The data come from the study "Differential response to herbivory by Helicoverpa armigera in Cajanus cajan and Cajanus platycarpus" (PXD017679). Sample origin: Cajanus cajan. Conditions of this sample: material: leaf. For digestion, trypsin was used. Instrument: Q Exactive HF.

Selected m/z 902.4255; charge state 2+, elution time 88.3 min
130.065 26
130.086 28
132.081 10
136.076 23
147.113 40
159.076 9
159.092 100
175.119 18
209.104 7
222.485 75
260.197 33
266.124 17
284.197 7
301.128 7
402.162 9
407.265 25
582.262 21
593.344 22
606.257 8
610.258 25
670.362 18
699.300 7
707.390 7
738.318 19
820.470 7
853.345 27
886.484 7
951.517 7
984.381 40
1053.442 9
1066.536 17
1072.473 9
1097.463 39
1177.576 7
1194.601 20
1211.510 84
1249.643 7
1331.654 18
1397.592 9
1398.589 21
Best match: SANEAHQDMLNWFIK
Confidence: very strong
Modified residues: none; Formula: C80H118N22O24S; Intensity explained: 74%; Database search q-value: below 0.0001; From protein: Endo-1,3,1,4-beta-D-glucanase (KK1_005418, A0A151U0L2); Protein positions: 223-237; Observed mass: 1802.836 Da; Order not fixed by the main ion series: S1-A2, N3-E4
Ion assignments: 147.113 is y1 | 260.197 is y2 | 407.265 is y3 | 593.344 is y4 | 707.390 is y5 | 820.470 is y6 | 951.517 is y7 | 1066.536 is y8 | 1194.601 is y9 | 1331.654 is y10 | 159.076 is b2 | 402.162 is b4 | 610.258 is b6 | 738.318 is b7 | 853.345 is b8 | 984.381 is b9 | 1097.463 is b10 | 1211.510 is b11 | 606.257 is b11 2+ | 1397.592 is b12 | 699.300 is b12 2+ | 130.086 is y1-NH3 | 1177.576 is y9-NH3 | 582.262 is a6 | 209.104 is internal AH | 266.124 is internal HQ | 301.128 is internal NW | 159.092 is imm W